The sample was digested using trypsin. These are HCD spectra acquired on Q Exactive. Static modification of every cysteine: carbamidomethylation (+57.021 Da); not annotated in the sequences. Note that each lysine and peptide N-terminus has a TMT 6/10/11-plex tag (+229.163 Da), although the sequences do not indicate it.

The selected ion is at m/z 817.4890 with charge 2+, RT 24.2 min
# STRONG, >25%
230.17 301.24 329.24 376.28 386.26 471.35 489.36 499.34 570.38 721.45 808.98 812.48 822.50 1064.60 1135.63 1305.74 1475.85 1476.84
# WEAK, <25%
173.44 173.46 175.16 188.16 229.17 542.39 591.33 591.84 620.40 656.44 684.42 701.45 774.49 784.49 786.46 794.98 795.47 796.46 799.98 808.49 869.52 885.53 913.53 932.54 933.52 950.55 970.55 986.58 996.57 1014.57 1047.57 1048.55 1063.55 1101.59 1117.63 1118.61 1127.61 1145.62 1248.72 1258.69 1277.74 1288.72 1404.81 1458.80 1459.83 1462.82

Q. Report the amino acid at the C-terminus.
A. K, that is, lysine.

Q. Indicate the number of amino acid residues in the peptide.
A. 11 residues long.

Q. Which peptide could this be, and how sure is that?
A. VGIANQTTMLK (confident, 99%)

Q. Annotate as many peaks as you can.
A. {"230.17": "cleaved tag", "376.28": "y1", "499.34": "b3", "386.26": "b2", "808.98": "precursor-NH3^2+", "329.24": "b1", "1135.63": "y8", "1305.74": "y10", "822.50": "y5", "301.24": "a1", "570.38": "b4", "471.35": "a3", "489.36": "y2", "721.45": "y4", "1064.60": "y7", "812.48": "b6", "684.42": "b5", "1145.62": "b9", "620.40": "y3", "1014.57": "b8", "1258.69": "b10", "808.49": "precursor-H2O^2+", "913.53": "b7", "950.55": "y6", "784.49": "a6", "1118.61": "y8-NH3", "1117.63": "y8-H2O", "1248.72": "y9", "996.57": "b8-H2O", "1127.61": "b9-H2O", "933.52": "y6-NH3", "1047.57": "y7-NH3", "885.53": "a7", "1288.72": "y10-NH3", "542.39": "a4", "932.54": "y6-H2O", "986.58": "a8"}

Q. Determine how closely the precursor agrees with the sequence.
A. Error -0.3 ppm vs. calculated m/z 817.4892.